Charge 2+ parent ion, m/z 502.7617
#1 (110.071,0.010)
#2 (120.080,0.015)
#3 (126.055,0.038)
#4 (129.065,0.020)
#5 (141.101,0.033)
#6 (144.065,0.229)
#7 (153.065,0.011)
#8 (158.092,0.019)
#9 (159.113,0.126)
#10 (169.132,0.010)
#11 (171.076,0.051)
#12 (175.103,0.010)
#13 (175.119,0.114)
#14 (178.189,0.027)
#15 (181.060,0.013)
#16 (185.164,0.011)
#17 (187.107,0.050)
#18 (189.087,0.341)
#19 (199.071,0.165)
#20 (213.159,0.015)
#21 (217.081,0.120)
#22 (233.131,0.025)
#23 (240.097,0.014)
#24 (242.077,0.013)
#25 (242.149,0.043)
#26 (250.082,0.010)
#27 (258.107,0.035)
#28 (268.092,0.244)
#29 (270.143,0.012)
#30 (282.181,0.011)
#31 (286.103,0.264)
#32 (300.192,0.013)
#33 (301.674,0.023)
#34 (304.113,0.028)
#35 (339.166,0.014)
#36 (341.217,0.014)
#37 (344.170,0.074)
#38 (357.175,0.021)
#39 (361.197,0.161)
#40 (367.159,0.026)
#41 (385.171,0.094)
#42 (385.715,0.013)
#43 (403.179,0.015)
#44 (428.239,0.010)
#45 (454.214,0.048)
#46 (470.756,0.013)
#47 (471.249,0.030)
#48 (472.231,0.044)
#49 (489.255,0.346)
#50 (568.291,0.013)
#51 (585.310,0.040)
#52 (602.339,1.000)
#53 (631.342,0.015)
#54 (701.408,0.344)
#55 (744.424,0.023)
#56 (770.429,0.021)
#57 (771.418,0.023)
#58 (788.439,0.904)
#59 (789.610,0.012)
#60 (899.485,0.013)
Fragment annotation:
y1: 175.119
y2: 361.197
y3: 489.255
y4: 602.339
y4++: 301.674
y5: 701.408
y6: 788.439
b2: 217.081
b3: 304.113
b4: 403.179
y1-NH3: 158.092
y2-NH3: 344.170
y3-NH3: 472.231
y4-NH3: 585.310
y6-H2O: 770.429
y6-NH3: 771.418
y6-H2O++: 385.715
b2-H2O: 199.071
b3-H2O: 286.103
b4-H2O: 385.171
a2: 189.087
int. SV-CO: 159.113
int. VL-CO: 185.164
int. SV: 187.107
int. VL: 213.159
int. LQ: 242.149
int. SVL-H2O: 282.181
int. SVL: 300.192
int. VLQ: 341.217
Shortlist:
#1 DTSVLQWR (confidence 99%)
Modifications: none | Explained intensity: 81% | Precursor neutral mass: 1003.509 Da

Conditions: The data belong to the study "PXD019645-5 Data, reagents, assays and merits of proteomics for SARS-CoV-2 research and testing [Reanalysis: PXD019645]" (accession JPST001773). Digestion: trypsin. Run on Orbitrap Fusion Lumos.